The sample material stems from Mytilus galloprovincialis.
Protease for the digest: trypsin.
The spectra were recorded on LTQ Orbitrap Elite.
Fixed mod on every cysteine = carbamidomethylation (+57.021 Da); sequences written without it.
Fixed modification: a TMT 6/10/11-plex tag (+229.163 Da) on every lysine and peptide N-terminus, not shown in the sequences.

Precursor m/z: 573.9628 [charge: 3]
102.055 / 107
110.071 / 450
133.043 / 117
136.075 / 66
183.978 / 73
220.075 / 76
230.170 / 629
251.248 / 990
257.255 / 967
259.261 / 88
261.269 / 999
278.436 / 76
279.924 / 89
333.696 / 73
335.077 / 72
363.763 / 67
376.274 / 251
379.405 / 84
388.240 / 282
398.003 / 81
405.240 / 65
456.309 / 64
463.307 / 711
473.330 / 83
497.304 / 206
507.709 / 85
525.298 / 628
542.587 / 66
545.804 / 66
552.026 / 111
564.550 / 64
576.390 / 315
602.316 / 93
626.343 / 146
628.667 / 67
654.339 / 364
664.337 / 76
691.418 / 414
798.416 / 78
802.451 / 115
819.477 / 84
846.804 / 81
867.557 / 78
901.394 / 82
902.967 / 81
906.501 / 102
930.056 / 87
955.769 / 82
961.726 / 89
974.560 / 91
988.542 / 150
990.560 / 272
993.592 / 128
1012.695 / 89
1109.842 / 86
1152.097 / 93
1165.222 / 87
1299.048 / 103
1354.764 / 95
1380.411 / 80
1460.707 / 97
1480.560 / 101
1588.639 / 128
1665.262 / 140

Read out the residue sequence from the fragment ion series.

The precursor sits at m/z 573.9628 with charge 3+, so the neutral mass is 1718.867 Da.

The y-ion series, read from the C-terminus, with a start of 19.018 (water plus a proton):
y1 376.274: +357.256 = K(+229.16)
y2 463.307: +87.033 = S
y3 576.390: +113.083 = L/I
y4 691.418: +115.028 = D
y5 819.477: +128.059 = Q
y6 906.501: +87.024 = S
From the final y ion to the whole peptide (MH+): 813.37 = a gap (residues unknown)

b ions, from the N-terminus, starting at a proton (1.007):
b2 388.240: +387.233 = a gap, perhaps A + S, or G + T, after taking off the terminal +229.16
b3 525.298: +137.058 = H
b4 654.339: +129.041 = E
b6 901.394: +247.055 = a gap, perhaps C(+57.02) + S

Between the cleavages of b 654.339 and y 906.501, by the precursor mass: 160.04 = C(+57.02)

Combined: <gap 387.233>HECSQDLSK. These steps give only the mass of each gap. L stands for leucine or isoleucine, which have the same mass.

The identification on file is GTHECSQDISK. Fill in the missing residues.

387.233 = [TMT6plex]-GT (calculated 387.232)
Total: 1718.866 Da calculated, 1718.867 Da from the precursor.

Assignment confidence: very high, 99%
Annotated peaks: 102.055 = E immonium, 110.071 = H immonium, 133.043 = C(cam) immonium, 230.170 = whole tag, 376.274 = y(1), 388.240 = b(2), 463.307 = y(2), 497.304 = a(3), 525.298 = b(3), 576.390 = y(3), 626.343 = a(4), 654.339 = b(4), 691.418 = y(4), 802.451 = y(5)-17, 819.477 = y(5), 901.394 = b(6), 906.501 = y(6)